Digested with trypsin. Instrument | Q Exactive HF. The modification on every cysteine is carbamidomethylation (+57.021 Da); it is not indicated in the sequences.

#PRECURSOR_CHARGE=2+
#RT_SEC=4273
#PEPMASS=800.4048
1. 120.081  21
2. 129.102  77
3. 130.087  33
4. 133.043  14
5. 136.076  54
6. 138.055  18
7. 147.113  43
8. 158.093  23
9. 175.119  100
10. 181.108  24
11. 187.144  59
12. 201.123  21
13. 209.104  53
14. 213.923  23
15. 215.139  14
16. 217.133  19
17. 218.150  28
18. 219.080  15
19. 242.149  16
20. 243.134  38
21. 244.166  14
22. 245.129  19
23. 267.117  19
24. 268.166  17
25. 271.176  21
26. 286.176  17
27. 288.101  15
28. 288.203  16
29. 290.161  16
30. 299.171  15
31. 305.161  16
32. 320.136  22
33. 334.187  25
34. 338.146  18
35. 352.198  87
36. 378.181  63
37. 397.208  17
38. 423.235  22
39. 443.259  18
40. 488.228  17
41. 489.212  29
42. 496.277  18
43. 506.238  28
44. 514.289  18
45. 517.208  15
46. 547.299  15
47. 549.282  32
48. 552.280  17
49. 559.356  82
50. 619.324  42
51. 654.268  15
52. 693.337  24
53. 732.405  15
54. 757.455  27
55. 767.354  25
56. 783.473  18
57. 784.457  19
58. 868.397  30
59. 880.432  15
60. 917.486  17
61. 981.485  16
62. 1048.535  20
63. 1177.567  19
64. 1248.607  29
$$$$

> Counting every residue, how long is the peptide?
Residues: 14.

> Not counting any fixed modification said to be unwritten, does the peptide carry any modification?
No.

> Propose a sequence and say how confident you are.
TIHAEMNALLQCAK, 99%

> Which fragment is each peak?
147.113: y1
218.150: y2
378.181: y3
506.238: y4
619.324: y5
732.405: y6
917.486: y8
1048.535: y9
1177.567: y10
1248.607: y11
693.337: y12²⁺
215.139: b2
352.198: b3
423.235: b4
552.280: b5
868.397: b8
981.485: b9
129.102: y1-H2O
130.087: y1-NH3
201.123: y2-NH3
488.228: y4-H2O
489.212: y4-NH3
334.187: b3-H2O
187.144: a2
299.171: int(NAL)
320.136: int(HAE-H2O)
338.146: int(HAE)
133.043: immonium C(cam)

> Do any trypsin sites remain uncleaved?
None were missed.

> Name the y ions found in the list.
y1, y2, y3, y4, y5, y6, y8, y9, y10, y11 and y12.

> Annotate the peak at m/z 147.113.
The ion y1 accounts for m/z 147.113: the last residue (K), charge 1+.